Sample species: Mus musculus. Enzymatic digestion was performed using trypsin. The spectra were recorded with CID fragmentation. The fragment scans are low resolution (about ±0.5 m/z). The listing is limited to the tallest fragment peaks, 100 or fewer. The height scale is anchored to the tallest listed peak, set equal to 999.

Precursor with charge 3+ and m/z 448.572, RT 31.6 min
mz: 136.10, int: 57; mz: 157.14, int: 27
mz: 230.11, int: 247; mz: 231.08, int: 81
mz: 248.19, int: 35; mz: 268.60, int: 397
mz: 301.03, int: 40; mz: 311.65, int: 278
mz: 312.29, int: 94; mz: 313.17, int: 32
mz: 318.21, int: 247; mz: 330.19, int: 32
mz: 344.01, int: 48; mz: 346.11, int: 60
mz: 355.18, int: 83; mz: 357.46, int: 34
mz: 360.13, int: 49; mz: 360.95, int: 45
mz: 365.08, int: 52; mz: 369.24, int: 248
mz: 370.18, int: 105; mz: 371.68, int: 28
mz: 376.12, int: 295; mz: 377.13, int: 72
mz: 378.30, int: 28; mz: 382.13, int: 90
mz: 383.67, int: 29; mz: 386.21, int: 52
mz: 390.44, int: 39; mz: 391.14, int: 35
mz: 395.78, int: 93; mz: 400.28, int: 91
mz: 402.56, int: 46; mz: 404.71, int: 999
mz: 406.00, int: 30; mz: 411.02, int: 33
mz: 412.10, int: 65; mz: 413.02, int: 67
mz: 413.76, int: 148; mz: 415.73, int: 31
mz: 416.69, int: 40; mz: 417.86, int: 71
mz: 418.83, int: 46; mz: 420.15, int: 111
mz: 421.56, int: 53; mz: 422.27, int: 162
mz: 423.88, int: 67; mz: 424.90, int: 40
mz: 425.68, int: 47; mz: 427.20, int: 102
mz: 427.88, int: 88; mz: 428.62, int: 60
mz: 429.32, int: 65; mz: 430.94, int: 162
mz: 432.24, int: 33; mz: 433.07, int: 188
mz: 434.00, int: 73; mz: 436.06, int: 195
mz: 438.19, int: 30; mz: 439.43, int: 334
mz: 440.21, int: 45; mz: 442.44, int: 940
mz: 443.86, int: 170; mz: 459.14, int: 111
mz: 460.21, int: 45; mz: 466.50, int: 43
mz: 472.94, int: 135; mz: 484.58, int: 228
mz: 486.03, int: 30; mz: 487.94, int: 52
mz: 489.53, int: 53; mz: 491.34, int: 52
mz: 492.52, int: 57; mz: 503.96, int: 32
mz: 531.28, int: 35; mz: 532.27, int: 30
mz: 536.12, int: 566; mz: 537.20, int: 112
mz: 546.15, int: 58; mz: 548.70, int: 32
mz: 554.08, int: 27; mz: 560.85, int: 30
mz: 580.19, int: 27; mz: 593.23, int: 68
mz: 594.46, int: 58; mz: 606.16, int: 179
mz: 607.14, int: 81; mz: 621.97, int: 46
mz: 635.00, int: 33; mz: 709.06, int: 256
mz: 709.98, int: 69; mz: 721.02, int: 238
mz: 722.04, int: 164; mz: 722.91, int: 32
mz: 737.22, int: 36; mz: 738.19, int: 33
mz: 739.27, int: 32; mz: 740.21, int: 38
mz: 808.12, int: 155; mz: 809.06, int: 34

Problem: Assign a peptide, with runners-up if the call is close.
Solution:
  [+229.1629]-DGGSYVC[+57.0215]K[+229.1629] (0.95)

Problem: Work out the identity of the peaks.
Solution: [(268.60, "y2++"), (318.21, "y3++"), (355.18, "b5++"), (376.12, "y1"), (377.13, "y1 isotope"), (395.78, "b6-H2O++"), (404.71, "b6++"), (442.44, "p-H2O+++"), (459.14, "b3"), (460.21, "b3 isotope"), (484.58, "b7++"), (536.12, "y2"), (537.20, "y2 isotope"), (546.15, "b4"), (709.06, "b5"), (709.98, "b5 isotope"), (808.12, "b6"), (809.06, "b6 isotope")]

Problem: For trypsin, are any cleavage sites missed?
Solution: No site was missed.

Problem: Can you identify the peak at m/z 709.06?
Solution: The identity of the m/z 709.06 peak is b5: the first 5 residues (DGGSY), charge 1+.